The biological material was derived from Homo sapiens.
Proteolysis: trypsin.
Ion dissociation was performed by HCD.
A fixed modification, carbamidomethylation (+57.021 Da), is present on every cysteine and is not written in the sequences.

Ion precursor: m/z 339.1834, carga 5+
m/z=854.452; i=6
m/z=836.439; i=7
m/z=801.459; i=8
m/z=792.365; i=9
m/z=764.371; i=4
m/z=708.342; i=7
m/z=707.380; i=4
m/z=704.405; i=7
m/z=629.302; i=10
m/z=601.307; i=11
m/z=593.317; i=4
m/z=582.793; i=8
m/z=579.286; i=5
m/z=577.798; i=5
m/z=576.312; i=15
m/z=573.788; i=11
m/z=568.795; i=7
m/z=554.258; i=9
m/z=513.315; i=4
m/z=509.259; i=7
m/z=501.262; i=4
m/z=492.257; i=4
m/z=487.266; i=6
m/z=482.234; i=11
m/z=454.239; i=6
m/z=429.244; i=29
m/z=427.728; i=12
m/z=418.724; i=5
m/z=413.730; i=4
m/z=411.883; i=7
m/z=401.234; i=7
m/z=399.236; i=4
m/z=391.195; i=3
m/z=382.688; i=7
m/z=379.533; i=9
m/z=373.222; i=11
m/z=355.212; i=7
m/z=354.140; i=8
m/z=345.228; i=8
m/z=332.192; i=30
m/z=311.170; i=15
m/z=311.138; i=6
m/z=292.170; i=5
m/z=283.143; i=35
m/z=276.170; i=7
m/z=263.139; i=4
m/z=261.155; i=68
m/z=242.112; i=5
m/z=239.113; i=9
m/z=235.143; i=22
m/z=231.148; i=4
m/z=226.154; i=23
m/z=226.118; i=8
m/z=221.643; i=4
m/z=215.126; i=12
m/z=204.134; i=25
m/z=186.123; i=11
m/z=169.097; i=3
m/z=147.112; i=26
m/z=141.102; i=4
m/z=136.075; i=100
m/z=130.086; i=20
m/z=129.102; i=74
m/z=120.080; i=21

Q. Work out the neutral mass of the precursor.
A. 1690.881 Da, the result of (m/z minus 1.00728) times 5.

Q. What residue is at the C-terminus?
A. Lysine, written K.

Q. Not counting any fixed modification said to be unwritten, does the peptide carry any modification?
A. No, nothing to report.

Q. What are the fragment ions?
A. 147.11 = y1+ +K, 204.13 = y2+ +G, 261.16 = y3+ +G, 332.19 = y4+ +A, 429.24 = y5+ +P, 215.13 = y5++, 576.31 = y6+ +F, 704.41 = y7+ +K, 801.46 = y8+ +P, 401.23 = y8++, 577.80 = y11++ +DTH, 263.14 = b2+ +VY, 454.24 = b11+++, 129.10 = y1-H2O+, 130.09 = y1-NH3+, 186.12 = y2-H2O+, 568.80 = y11-H2O++, 235.14 = a2+, 141.10 = internal-PA-CO, 169.10 = internal-PA, 226.12 = internal-PAG, 226.15 = internal-PK, 239.11 = internal-TH, 276.17 = internal-FK, 283.14 = internal-YF-CO, 311.14 = internal-YF, 354.14 = internal-DTH, 373.22 = internal-PKF, 391.20 = internal-FKD, 482.23 = internal-KDTH, 554.26 = internal-YFKD, 120.08 = immonium F, 136.08 = immonium Y

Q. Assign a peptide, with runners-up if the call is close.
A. VYFKDTHPKFPAGGK
P(correct): 0.99

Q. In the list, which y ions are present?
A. y1, y2, y3, y4, y5, y6, y7, y8 and y11.

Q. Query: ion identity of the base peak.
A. Identity of m/z 136.075: immonium Y - the immonium ion of tyrosine.

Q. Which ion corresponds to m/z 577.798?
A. m/z 577.798 is y11++: the last 11 residues (DTHPKFPAGGK), charge 2+.

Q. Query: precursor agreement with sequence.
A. That is an error of -1.5 ppm, since the calculated m/z is 339.1839.